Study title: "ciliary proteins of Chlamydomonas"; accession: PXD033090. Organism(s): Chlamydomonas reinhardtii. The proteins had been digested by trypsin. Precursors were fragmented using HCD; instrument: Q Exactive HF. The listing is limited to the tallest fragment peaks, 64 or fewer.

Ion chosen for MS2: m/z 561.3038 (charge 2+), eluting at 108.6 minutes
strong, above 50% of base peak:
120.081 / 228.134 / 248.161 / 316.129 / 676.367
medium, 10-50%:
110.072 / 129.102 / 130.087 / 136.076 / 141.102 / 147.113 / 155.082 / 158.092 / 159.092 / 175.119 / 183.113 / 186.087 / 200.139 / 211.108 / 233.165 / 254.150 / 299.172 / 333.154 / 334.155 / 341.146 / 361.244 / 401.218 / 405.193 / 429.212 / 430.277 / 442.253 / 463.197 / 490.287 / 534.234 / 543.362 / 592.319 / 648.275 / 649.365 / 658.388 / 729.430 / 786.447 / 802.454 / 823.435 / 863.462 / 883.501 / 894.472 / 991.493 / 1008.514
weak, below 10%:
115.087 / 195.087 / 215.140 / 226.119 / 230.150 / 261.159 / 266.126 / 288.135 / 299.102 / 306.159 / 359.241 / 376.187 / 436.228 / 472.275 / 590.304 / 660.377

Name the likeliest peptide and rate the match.
INAFWEITK
Probability correct: 0.99
Next best: none close

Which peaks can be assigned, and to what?
120.081 (immonium F) | 129.102 (y1-H2O) | 130.087 (y1-NH3) | 147.113 (y1) | 158.092 (int(NA-CO)) | 159.092 (immonium W) | 186.087 (int(NA)) | 200.139 (a2) | 211.108 (b2-NH3) | 215.140 (int(IT)) | 228.134 (b2) | 230.150 (y2-H2O) | 248.161 (y2) | 288.135 (int(WE-CO)) | 299.172 (b3) | 306.159 (int(FW-CO)) | 316.129 (int(WE)) | 333.154 (int(NAF)) | 334.155 (int(FW)) | 361.244 (y3) | 405.193 (int(AFW)) | 429.212 (b4-NH3) | 463.197 (int(FWE)) | 472.275 (y4-H2O) | 490.287 (y4) | 534.234 (int(AFWE)) | 676.367 (y5) | 823.435 (y6) | 894.472 (y7) | 991.493 (y8-NH3) | 1008.514 (y8)

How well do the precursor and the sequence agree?
Calculation gives m/z 561.3031, hence an error of +1.2 ppm.

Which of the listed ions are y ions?
y1, y2, y3, y4, y5, y6, y7 and y8.